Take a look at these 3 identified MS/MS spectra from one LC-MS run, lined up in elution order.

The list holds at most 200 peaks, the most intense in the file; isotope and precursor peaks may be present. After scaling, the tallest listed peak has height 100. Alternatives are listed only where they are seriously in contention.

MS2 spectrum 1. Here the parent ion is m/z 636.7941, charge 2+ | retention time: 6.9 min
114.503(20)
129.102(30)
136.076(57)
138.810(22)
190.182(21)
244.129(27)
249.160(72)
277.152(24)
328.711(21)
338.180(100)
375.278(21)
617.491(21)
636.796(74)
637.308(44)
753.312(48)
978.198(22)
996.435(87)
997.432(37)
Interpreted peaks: 338.180 is y2 +YR, 753.312 is y6, 996.435 is y8 +DK, 277.152 is b2 +YI, 249.160 is a2, 636.796 is precursor²⁺, 244.129 is internal-DK, 136.076 is imm(Y), 997.432 is y8 iso1
Sequence: YIDKNGEDYR
Reliability: highly likely, 90%
Theoretical neutral mass: 1271.5782 Da
Matched intensity: 70%
Cleavages seen: 3 of 9
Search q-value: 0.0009
Source protein: Ferritin-like domain-containing protein (CPZ25_010205, A0A4P9C889)

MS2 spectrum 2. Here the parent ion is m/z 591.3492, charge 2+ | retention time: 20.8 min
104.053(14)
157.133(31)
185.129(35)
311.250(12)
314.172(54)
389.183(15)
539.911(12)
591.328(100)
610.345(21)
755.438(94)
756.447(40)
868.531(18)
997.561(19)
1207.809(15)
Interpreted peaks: 755.438 is y7, 868.531 is y8 +I, 997.561 is y9 +E, 185.129 is b2 +LA, 314.172 is b3 +E, 157.133 is a2, 756.447 is y7 iso1
Sequence: LAEIPNVQAVK
Reliability: highly likely, 90%
Theoretical neutral mass: 1180.6816 Da
Matched intensity: 61%
Cleavages seen: 3 of 10
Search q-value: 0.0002
Source protein: 4-hydroxy-tetrahydrodipicolinate synthase (dapA, A0A4P9CCX2)

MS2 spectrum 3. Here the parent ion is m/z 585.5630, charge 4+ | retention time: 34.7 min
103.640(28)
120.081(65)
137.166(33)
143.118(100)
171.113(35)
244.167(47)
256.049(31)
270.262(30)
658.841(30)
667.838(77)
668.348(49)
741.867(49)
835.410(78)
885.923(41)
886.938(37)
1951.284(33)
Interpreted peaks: 244.167 is y2 +PK, 667.838 is y11²⁺, 835.410 is y14²⁺ +STF, 885.923 is y15²⁺ +T, 171.113 is b2 +AV, 658.841 is y11-H2O²⁺, 143.118 is a2, 120.081 is imm(F)
Sequence: AVITALTSTFFNEETDRKAPK
Reliability: highly likely, 90%
Theoretical neutral mass: 2338.2169 Da
Matched intensity: 62%
Cleavages seen: 5 of 20
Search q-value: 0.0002
Source protein: Glucose-6-phosphate isomerase (pgi, A0A4V1GLI7)

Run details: Sample source (organism): Eubacterium maltosivorans. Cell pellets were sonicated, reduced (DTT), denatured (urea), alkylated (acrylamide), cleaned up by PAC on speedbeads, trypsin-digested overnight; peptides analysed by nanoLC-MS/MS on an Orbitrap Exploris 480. Conditions of this sample: material: cells; medium: basal medium with 2.5 g/L peptone and 2.5 g/L yeast extract; time: late exponential phase. The protein sample was treated with trypsin for digestion. Instrument = Orbitrap Exploris 480; fragmentation = HCD.